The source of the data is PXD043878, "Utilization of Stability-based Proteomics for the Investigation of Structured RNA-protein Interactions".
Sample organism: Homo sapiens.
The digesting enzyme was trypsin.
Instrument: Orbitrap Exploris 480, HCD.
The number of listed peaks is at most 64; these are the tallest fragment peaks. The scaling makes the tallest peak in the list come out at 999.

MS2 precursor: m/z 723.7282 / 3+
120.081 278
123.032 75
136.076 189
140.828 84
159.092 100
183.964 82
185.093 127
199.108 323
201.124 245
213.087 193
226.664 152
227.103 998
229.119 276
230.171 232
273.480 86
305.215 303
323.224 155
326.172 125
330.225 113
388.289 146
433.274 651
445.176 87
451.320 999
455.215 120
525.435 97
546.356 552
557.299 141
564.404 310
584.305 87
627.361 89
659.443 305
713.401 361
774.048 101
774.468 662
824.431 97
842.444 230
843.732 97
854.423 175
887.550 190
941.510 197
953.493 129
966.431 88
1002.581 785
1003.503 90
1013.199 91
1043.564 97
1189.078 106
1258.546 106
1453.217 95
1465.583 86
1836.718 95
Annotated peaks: 185.093 [int(DP-CO)], 199.108 [int(PE-CO)], 201.124 [int(LD-CO)], 213.087 [int(DP)], 227.103 [int(PE)], 229.119 [int(LD)], 305.215 [cleaved tag], 326.172 [int(LDP)], 433.274 [b1], 451.320 [y1], 455.215 [int(LDPE)], 546.356 [b2], 564.404 [y2], 584.305 [y7++], 659.443 [b3], 713.401 [y3], 774.468 [b4], 824.431 [y4-H2O], 842.444 [y4], 887.550 [b5], 941.510 [y5], 1002.581 [b6]
Candidate sequences:
- [TMTpro]-QLLDLDPEVEC[Methylthio]LK[TMTpro] (99%)
Protein match: Golgi phosphoprotein 3 (GOLPH3, Q9H4A6)
Protein positions: 270-282
Taxon: Homo sapiens
Precursor neutral mass: 2168.163 Da
Order taken from the database: P7-E8